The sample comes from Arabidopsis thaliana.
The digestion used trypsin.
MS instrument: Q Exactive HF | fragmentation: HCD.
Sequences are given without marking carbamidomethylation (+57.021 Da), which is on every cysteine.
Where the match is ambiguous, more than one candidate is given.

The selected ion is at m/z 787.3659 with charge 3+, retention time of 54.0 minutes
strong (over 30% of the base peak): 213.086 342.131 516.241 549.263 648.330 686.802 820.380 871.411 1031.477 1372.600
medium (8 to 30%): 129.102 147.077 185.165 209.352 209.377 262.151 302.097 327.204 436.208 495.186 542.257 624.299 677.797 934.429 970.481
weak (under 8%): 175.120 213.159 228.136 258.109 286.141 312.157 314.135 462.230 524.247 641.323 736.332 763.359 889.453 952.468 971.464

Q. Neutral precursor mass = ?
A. 2359.076 Da, obtained as 3 × (m/z − 1.00728).

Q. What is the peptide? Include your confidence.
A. TTNGSVVETVPDEPNGDVSAESR
Confidence in the match: 99%

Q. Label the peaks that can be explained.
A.
175.120  y1
262.151  y2
462.230  y4
549.263  y5
648.330  y6
763.359  y7
820.380  y8
934.429  y9
1031.477  y10
516.241  y10^2
1372.600  y13
686.802  y13^2
736.332  y14^2
677.797  y13-H2O^2
542.257  b6-H2O
641.323  b7-H2O
871.411  b9-H2O
970.481  b10-H2O
971.464  b10-NH3
213.086  int(PD)
312.157  int(VPD)
342.131  int(PDE)

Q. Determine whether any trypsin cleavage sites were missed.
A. No missed cleavages.

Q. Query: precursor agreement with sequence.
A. From the calculated m/z, 787.3665, an error of -0.7 ppm follows.

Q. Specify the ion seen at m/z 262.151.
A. The peak at m/z 262.151 is the ion y2, which here means the last 2 residues (SR), charge 1+.

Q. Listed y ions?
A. y1, y2, y4, y5, y6, y7, y8, y9, y10, y13 and y14.